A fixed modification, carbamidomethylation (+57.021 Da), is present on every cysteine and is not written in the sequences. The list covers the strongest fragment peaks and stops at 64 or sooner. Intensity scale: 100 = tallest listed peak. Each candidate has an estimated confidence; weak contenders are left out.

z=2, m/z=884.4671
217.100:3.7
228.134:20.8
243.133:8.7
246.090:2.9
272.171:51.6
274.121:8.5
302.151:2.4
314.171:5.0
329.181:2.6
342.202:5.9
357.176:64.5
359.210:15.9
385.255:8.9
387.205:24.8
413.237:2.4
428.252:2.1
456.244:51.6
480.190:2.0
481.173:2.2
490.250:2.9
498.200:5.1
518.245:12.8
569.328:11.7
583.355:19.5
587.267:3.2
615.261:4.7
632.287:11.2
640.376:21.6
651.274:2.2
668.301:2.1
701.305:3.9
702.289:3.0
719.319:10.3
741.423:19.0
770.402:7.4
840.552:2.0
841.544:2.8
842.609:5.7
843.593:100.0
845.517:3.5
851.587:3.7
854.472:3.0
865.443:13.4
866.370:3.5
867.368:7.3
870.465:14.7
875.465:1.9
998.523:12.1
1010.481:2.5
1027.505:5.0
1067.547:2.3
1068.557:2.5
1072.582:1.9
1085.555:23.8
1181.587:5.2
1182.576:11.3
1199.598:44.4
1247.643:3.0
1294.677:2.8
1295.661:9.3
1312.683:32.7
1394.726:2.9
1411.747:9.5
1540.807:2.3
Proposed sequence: (carb)-ALEVLNSQETGPTLPR, 99%
Explained intensity: 63%
Bonds covered: 12 of 15
Protein match: Protein enabled homolog (ENAH, Q8N8S7)
Position in protein: 107-122
Species: Homo sapiens
Neutral mass: 1766.920 Da
Annotated peaks: 228.134 b2, 243.133 internal LE, 272.171 y2, 329.181 a3, 342.202 internal LEV, 357.176 b3, 385.255 y3, 428.252 a4, 456.244 b4, 569.328 b5, 583.355 y5, 640.376 y6, 741.423 y7, 770.402 b7, 870.465 y8, 875.465 parent-H2O^2+, 998.523 y9, 1010.481 b9-NH3, 1027.505 b9, 1067.547 y10-H2O, 1068.557 y10-H2O M+1, 1085.555 y10, 1181.587 y11-H2O, 1182.576 y11-NH3, 1199.598 y11, 1294.677 y12-H2O, 1295.661 y12-NH3, 1312.683 y12, 1394.726 y13-NH3, 1411.747 y13

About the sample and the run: The biological material was derived from Homo sapiens. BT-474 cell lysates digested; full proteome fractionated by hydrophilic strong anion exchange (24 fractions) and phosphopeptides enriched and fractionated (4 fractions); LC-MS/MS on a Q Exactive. Sample details: strain: BT-474; material: cultured breast cancer cells; extract: full proteome, hydrophilic strong anion exchange fractionation; fraction: 7. Precursor fragmentation: HCD.